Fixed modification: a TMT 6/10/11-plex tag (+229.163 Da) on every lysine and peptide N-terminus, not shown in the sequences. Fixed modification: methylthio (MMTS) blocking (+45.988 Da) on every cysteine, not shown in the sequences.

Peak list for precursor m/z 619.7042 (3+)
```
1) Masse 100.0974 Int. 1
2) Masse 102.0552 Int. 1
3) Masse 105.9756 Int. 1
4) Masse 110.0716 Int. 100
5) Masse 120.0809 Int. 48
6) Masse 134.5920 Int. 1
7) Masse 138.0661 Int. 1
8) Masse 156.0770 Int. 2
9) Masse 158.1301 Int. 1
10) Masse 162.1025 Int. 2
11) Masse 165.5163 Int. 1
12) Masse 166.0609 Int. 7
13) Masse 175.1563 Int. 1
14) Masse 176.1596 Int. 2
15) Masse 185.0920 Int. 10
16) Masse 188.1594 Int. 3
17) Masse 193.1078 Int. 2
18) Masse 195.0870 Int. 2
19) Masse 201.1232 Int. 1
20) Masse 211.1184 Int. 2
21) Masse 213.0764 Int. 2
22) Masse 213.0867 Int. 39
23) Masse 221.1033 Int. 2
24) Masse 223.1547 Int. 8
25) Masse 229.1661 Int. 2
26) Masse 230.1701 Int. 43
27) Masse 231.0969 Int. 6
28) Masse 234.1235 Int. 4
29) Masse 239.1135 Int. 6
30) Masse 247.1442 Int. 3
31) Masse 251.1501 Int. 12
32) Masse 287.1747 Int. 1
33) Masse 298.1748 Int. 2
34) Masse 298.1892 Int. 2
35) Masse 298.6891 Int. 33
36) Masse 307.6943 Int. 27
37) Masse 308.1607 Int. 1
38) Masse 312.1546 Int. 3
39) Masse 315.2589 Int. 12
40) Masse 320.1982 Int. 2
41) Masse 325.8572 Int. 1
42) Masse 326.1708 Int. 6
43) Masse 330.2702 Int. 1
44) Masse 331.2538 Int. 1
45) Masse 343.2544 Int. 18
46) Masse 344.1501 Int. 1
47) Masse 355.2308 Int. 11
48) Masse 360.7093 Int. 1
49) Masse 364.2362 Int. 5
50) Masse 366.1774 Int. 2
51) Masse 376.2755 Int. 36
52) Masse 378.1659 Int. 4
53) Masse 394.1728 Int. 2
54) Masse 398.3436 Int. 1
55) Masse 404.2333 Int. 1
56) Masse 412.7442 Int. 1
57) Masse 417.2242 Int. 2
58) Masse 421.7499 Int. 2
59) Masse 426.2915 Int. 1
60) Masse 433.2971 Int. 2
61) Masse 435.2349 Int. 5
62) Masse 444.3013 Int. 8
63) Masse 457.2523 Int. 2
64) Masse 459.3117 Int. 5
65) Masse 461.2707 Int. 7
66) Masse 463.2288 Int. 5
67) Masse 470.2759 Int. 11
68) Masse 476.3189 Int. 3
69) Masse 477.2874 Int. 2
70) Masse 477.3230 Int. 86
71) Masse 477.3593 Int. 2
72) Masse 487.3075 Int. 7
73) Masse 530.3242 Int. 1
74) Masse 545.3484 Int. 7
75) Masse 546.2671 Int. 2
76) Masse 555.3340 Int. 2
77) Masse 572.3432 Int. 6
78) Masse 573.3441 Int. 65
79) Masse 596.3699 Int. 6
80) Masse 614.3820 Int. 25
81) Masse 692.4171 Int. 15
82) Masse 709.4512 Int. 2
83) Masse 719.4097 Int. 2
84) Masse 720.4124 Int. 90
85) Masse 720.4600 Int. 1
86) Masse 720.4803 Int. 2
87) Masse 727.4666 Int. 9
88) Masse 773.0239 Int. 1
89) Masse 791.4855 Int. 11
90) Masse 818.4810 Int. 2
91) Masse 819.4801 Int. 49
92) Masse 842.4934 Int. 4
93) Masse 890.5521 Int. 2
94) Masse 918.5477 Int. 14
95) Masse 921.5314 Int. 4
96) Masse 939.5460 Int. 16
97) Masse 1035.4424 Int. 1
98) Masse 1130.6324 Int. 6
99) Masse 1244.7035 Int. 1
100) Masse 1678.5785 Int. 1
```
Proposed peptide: ITEFVVPDLHTK
Estimated confidence: very strong, 99%
Close rivals: none in contention
Calculated monoisotopic mass: 1856.0813 Da
Precursor error: +5.1 ppm
Matched intensity: 90%
Bond coverage: 11 of 11
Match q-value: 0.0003
Measured neutral mass: 1856.091 Da
Peak assignments: 102.0552 is imm. E, 110.0716 is imm. H, 120.0809 is imm. F, 185.0920 is internal-PD-CO, 211.1184 is internal-HT-CO, 213.0867 is internal-PD, 221.1033 is internal-HT-H2O, 223.1547 is internal-LH-CO, 230.1701 is tag ion, 231.0969 is internal-TE, 239.1135 is internal-HT, 247.1442 is internal-FV, 251.1501 is internal-LH, 298.6891 is y3-H2O++, 307.6943 is y3++, 312.1546 is internal-VPD, 315.2589 is a1, 326.1708 is internal-PDL, 343.2544 is b1, 355.2308 is y4-H2O++, 364.2362 is y4++, 366.1774 is internal-DLH, 376.2755 is y1, 378.1659 is internal-TEF, 412.7442 is y5-H2O++, 421.7499 is y5++, 426.2915 is b2-H2O, 444.3013 is b2, 459.3117 is y2-H2O, 461.2707 is y6-H2O++, 463.2288 is internal-PDLH, 470.2759 is y6++, 477.3230 is y2, 545.3484 is a3, 555.3340 is b3-H2O, 573.3441 is b3, 596.3699 is y3-H2O, 614.3820 is y3, 692.4171 is a4, 709.4512 is y4-H2O, 720.4124 is b4, 727.4666 is y4, 791.4855 is a5, 819.4801 is b5, 842.4934 is y5, 890.5521 is a6, 918.5477 is b6, 921.5314 is y6-H2O, 939.5460 is y6, 1130.6324 is b8

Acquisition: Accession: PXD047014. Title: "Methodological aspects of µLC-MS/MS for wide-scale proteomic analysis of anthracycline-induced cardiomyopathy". Organism(s): Oryctolagus cuniculus. Conditions of this sample: strain: New Zealand White; material: left ventricular myocardium; tmt channels: daunorubicin-treated and saline control, 3 animals each. Digested with trypsin. The spectra come from Q Exactive, and fragmentation was by HCD.